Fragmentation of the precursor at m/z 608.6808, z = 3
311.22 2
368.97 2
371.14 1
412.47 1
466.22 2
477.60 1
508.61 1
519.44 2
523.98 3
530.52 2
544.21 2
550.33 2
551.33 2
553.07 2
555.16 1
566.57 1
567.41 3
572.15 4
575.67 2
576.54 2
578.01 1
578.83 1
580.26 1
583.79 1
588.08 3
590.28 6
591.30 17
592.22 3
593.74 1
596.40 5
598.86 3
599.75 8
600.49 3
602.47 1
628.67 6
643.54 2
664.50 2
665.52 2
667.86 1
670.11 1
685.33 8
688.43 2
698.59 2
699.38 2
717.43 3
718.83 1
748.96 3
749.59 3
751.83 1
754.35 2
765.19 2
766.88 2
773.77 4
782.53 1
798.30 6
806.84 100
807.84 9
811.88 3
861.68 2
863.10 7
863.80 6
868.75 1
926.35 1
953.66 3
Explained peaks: [(664.50, "b6-H2O"), (748.96, "y13++"), (806.84, "y14++"), (863.10, "y15++")]
Plausible peptides: {"VIDQLLEVILHYPSGK": 0.99}
Formula: C85H138N20O24
Error: +0.7 ppm
Intensity explained: 39%
Cleavages seen: 3 of 15
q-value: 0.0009
Precursor neutral mass: 1823.021 Da

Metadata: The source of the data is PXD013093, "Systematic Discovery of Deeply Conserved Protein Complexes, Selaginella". In terms of species, the sample is from Selaginella moellendorffii. Sample details: run type: fraction series; material: green tissue; extract: native protein extract, size exclusion chromatography; fraction: SEC fraction 12. Digestion of the proteins employed trypsin. Tandem mass spectra were obtained on Orbitrap Fusion Lumos. The fragment scans are low resolution (about ±0.5 m/z).